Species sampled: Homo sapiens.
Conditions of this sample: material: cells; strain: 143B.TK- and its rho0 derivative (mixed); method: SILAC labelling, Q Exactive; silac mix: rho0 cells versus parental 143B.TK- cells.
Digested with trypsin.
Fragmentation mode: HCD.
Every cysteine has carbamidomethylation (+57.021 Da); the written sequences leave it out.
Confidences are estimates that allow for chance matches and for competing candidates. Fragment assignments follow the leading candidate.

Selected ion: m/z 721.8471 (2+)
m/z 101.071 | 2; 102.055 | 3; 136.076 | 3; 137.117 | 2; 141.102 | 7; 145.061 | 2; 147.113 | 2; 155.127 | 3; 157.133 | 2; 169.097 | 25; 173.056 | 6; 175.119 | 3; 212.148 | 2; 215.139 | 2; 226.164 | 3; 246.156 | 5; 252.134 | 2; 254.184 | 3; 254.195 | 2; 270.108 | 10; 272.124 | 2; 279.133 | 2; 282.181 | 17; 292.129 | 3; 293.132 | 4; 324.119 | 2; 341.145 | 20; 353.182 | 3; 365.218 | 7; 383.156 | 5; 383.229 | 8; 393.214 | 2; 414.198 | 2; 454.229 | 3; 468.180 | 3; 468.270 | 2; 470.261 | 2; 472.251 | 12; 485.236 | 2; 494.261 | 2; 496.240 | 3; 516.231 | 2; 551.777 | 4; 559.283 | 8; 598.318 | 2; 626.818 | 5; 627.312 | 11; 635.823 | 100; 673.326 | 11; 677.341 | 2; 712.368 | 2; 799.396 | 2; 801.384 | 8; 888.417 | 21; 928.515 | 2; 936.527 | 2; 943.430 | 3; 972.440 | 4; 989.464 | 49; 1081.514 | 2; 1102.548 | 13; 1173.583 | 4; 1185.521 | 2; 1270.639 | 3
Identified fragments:
- 101.071: immonium Q
- 102.055: immonium E
- 141.102: internal PA-28
- 145.061: a1
- 169.097: internal PA
- 173.056: b1
- 175.119: y1
- 215.139: internal IT
- 246.156: y2
- 270.108: b2
- 282.181: internal PAI
- 341.145: b3
- 383.229: internal PAIT
- 454.229: b4
- 470.261: internal PAITS
- 472.251: y4
- 551.777: y10^2+
- 559.283: y5
- 598.318: internal PAITSQ
- 626.818: y12-18^2+
- 627.312: y12-17^2+
- 635.823: y12^2+
- 673.326: y6
- 801.384: y7
- 888.417: y8
- 972.440: y9-17
- 989.464: y9
- 1102.548: y10
- 1173.583: y11
- 1270.639: y12
Best hit: (carb)-EPAITSQNSPEAR
Match confidence: very strong
Error: -0.1 ppm
Backbone bonds with an ion: 11 of 12
Protein match: Transcription elongation factor A protein 1 (TCEA1, P23193)
Observed mass: 1441.680 Da